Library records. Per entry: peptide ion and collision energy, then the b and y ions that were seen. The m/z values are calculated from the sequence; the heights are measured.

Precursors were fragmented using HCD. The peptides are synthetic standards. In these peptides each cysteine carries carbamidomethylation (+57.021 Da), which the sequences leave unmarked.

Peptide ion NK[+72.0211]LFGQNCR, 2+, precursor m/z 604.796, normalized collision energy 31
```text
	(175.119 15) "y1"
	(315.166 100) "b2"
	(317.640 1) "y5^2+"
	(428.250 30) "b3"
	(547.774 1) "y8^2+"
	(575.319 2) "b4"
	(634.273 7) "y5"
	(894.425 1) "y7"
```

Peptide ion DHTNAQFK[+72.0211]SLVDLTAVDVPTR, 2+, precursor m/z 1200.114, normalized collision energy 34
```text
	(175.119 21) "y1"
	(253.093 78) "b2"
	(354.141 23) "b3"
	(373.219 34) "y3"
	(468.184 16) "b4"
	(472.288 100) "y4"
	(539.221 24) "b5"
	(587.315 14) "y5"
	(667.279 16) "b6"
	(686.383 13) "y6"
	(757.420 8) "y7"
	(814.348 10) "b7"
	(858.468 11) "y8"
	(971.552 36) "y9"
	(1014.464 10) "b8"
	(1086.579 21) "y10"
	(1185.647 13) "y11"
	(1298.731 11) "y12"
	(1385.763 26) "y13"
	(1585.880 14) "y14"
	(1732.948 15) "y15"
```

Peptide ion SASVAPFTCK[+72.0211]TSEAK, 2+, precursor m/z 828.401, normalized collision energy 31
```text
	(147.113 25) "y1"
	(159.076 75) "b2"
	(218.150 34) "y2"
	(246.108 100) "b3"
	(345.177 52) "b4"
	(347.193 10) "y3"
	(416.214 36) "b5"
	(434.225 21) "y4"
	(498.737 2) "y8^2+"
	(513.267 1) "b6"
	(535.272 26) "y5"
	(735.388 19) "y6"
	(749.366 2) "y13^2+"
	(921.413 1) "b9"
	(996.467 2) "y8"
	(1509.689 1) "b14"
```

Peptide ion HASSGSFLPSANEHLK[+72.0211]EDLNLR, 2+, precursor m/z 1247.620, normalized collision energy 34
```text
	(175.119 25) "y1"
	(209.103 50) "b2"
	(288.203 5) "y2"
	(296.135 8) "b3"
	(402.246 6) "y3"
	(440.189 7) "b5"
	(515.330 47) "y4"
	(527.221 17) "b6"
	(630.357 14) "y5"
	(674.289 25) "b7"
	(759.400 21) "y6"
	(787.373 48) "b8"
	(854.437 18) "y14^2+"
	(910.979 7) "y15^2+"
	(959.516 21) "y7"
	(1042.495 9) "b11"
	(1072.600 18) "y8"
	(1156.538 8) "b12"
	(1209.659 24) "y9"
	(1452.744 20) "y11"
	(1707.866 100) "y14"
	(1820.950 10) "y15"
	(1968.019 10) "y16"
```